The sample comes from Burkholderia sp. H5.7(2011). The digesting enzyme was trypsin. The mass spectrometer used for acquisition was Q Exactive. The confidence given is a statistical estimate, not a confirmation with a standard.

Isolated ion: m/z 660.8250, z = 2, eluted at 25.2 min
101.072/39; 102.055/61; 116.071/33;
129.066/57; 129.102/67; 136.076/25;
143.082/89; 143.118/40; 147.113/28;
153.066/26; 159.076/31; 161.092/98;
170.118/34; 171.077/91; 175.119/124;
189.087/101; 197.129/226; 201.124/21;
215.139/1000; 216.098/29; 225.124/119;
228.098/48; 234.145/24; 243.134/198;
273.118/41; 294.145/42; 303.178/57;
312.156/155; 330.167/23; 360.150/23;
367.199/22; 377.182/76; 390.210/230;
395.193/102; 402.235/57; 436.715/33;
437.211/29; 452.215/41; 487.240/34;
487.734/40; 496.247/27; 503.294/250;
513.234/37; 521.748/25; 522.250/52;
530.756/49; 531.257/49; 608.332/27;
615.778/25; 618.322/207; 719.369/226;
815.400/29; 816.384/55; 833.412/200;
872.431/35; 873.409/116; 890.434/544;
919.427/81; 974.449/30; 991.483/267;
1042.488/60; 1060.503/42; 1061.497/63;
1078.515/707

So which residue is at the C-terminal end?
Arginine, symbol R.

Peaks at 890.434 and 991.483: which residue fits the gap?
The spacing of 101.049 matches threonine (T), whose residue mass is 101.048.

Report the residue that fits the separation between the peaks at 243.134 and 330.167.
Spacing 87.033 -> serine (S), residue mass 87.032.

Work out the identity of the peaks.
- immonium Q, 101.072
- a1, 102.055
- int TG, 159.076
- int ST-CO, 161.092
- int ST-H2O, 171.077
- y1, 175.119
- int ST, 189.087
- int IS, 201.124
- a2, 215.139
- int NT, 216.098
- b2-H2O, 225.124
- b2, 243.134
- int TGN, 273.118
- y2, 303.178
- b3-H2O, 312.156
- b3, 330.167
- int STGN, 360.150
- y3, 390.210
- y8-H2O^2+, 436.715
- y8-NH3^2+, 437.211
- y9-H2O^2+, 487.240
- y9-NH3^2+, 487.734
- y9^2+, 496.247
- y4, 503.294
- y10-H2O^2+, 530.756
- y10-H2O^2+ 13C, 531.257
- y5, 618.322
- y6, 719.369
- y7-H2O, 815.400
- y7-NH3, 816.384
- y7, 833.412
- y8-H2O, 872.431
- y8-NH3, 873.409
- y8, 890.434
- y9-NH3, 974.449
- y9, 991.483
- y10-H2O, 1060.503
- y10-NH3, 1061.497
- y10, 1078.515

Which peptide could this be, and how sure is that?
EISTGNTDLSQR
Probability correct: 99%

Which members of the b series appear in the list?
b2 and b3.

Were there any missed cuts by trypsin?
None were missed.

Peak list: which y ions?
y1, y2, y3, y4, y5, y6, y7, y8, y9 and y10.

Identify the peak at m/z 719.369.
The peak at m/z 719.369 is the ion y6, which here means the last 6 residues (TDLSQR), charge 1+.